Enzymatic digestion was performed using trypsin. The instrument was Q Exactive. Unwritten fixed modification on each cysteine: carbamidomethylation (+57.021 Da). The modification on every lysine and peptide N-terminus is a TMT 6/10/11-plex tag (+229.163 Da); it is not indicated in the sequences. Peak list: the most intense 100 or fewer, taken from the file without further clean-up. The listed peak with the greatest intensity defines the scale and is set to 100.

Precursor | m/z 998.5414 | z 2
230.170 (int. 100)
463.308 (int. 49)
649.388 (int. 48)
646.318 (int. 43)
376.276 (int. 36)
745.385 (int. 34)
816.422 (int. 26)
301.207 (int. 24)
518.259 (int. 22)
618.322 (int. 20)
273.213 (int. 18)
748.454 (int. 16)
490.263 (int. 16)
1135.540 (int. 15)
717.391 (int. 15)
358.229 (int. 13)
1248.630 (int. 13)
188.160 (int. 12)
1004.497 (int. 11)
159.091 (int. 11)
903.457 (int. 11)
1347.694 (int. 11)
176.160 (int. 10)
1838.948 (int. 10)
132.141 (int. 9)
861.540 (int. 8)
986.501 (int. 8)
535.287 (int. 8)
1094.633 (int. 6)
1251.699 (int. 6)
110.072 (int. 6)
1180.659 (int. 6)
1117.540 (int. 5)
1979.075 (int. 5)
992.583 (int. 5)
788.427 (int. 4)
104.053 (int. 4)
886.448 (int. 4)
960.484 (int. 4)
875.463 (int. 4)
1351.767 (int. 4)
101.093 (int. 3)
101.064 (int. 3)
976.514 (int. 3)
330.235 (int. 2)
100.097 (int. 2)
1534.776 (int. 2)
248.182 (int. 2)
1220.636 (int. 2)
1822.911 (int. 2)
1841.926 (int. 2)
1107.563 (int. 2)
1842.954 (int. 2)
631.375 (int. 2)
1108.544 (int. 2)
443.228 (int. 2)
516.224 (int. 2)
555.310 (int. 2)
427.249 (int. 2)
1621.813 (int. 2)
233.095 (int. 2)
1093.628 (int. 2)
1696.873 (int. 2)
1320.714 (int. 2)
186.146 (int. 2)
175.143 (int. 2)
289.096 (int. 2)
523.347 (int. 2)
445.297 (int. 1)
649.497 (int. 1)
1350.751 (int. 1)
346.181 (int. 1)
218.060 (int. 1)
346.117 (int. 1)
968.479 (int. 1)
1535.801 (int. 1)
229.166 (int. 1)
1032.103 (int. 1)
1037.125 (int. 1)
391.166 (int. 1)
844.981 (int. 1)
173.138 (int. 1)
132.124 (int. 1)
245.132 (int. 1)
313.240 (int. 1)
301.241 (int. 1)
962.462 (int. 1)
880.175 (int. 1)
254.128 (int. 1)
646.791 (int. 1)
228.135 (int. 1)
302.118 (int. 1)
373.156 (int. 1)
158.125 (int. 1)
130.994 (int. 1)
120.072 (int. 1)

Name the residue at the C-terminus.
Lysine, K.

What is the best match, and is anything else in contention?
AGCQVASTMLVWSK
Match probability: 99%

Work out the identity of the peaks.
376.28 [y1] | 463.31 [y2] | 649.39 [y3] | 748.45 [y4] | 861.54 [y5] | 992.58 [y6] | 1093.63 [y7] | 1180.66 [y8] | 1251.70 [y9] | 301.21 [b1] | 358.23 [b2] | 518.26 [b3] | 646.32 [b4] | 745.39 [b5] | 816.42 [b6] | 903.46 [b7] | 1004.50 [b8] | 1135.54 [b9] | 1248.63 [b10] | 1347.69 [b11] | 445.30 [y2-H2O] | 631.38 [y3-H2O] | 986.50 [b8-H2O] | 1117.54 [b9-H2O] | 273.21 [a1] | 330.24 [a2] | 490.26 [a3] | 618.32 [a4] | 717.39 [a5] | 788.43 [a6] | 875.46 [a7] | 976.51 [a8] | 1220.64 [a10] | 218.06 [int GC] | 228.14 [int QV] | 233.10 [int TM] | 245.13 [int ML] | 289.10 [int CQ] | 346.12 [int GCQ] | 346.18 [int TML] | 391.17 [int ASTM] | 104.05 [imm M] | 159.09 [imm W] | 230.17 [tag ion]

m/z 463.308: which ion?
That's y2 at m/z 463.308, in other words the last 2 residues (SK), charge 1+.

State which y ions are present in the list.
y1, y2, y3, y4, y5, y6, y7, y8 and y9.

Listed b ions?
b1, b2, b3, b4, b5, b6, b7, b8, b9, b10 and b11.